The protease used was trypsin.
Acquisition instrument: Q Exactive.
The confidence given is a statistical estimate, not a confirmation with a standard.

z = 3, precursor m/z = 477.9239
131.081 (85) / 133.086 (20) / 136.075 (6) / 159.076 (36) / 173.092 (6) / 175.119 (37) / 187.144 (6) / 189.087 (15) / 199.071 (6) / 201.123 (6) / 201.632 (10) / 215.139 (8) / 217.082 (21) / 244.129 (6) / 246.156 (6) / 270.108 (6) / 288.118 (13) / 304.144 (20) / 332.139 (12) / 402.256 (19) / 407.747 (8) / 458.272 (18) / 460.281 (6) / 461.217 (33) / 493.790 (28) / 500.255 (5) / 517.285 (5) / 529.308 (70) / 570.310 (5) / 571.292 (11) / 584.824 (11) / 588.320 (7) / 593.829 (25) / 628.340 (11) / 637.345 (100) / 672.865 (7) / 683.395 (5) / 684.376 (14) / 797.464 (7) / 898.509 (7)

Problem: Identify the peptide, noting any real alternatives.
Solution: SASEAATLLADARR
Assignment confidence: confident, 99%

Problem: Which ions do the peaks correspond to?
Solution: 131.08 a2 | 159.08 b2 | 173.09 int AT | 175.12 y1 | 187.14 int TL-CO | 189.09 int SE-CO | 199.07 int SE-H2O | 201.63 y3^2 | 215.14 int TL | 217.08 int SE | 244.13 int AAT | 270.11 int ASE-H2O | 288.12 int ASE | 402.26 y3 | 407.75 y7^2 | 458.27 y8^2 | 493.79 y9^2 | 500.26 y4-NH3 | 517.29 y4 | 529.31 y10^2 | 570.31 y5-H2O | 571.29 y5-NH3 | 584.82 y11-H2O^2 | 588.32 y5 | 593.83 y11^2 | 628.34 y12-H2O^2 | 637.35 y12^2 | 672.87 y13^2 | 683.40 y6-H2O | 684.38 y6-NH3 | 797.46 y7-NH3 | 898.51 y8-NH3

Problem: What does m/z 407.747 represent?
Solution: Ion: y7^2. m/z: 407.747. Corresponds to the last 7 residues (LLADARR), charge 2+.

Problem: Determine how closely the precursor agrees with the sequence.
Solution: The theoretical value, m/z 477.9232, yields a relative error of +1.5 ppm.

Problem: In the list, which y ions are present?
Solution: y1, y3, y4, y5, y7, y8, y9, y10, y11, y12 and y13.

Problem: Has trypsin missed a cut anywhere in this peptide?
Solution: Cleavage was missed after R13, for a total of 1.